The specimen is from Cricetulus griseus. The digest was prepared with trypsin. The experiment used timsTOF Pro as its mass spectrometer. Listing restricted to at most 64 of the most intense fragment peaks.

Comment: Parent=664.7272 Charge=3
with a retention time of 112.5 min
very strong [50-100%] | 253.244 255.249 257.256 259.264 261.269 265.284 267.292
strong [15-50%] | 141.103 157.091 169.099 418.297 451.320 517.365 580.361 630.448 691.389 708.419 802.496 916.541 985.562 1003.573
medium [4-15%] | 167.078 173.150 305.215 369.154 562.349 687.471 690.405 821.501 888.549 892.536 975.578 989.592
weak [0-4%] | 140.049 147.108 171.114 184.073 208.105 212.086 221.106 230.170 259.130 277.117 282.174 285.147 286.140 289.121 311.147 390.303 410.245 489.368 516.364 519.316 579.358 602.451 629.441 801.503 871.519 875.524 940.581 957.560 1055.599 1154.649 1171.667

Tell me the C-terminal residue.
Lysine (K).

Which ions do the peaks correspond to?
y2-NH3++: 282.174
int. LGD: 286.140
intact tag: 305.215
a1: 390.303
b1: 418.297
y1: 451.320
a2: 489.368
b2: 517.365
y2-H2O: 562.349
y2: 580.361
a3: 602.451
b3: 630.448
b4: 687.471
y3-H2O: 690.405
y3-NH3: 691.389
y3: 708.419
b5: 802.496
y4: 821.501
a6: 888.549
y5: 892.536
b6: 916.541
a7: 975.578
b7-H2O: 985.562
y6: 989.592
b7: 1003.573
b9: 1171.667

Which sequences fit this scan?
* [TMTpro]-LVLGDNSPALQEK[TMTpro] (almost certain)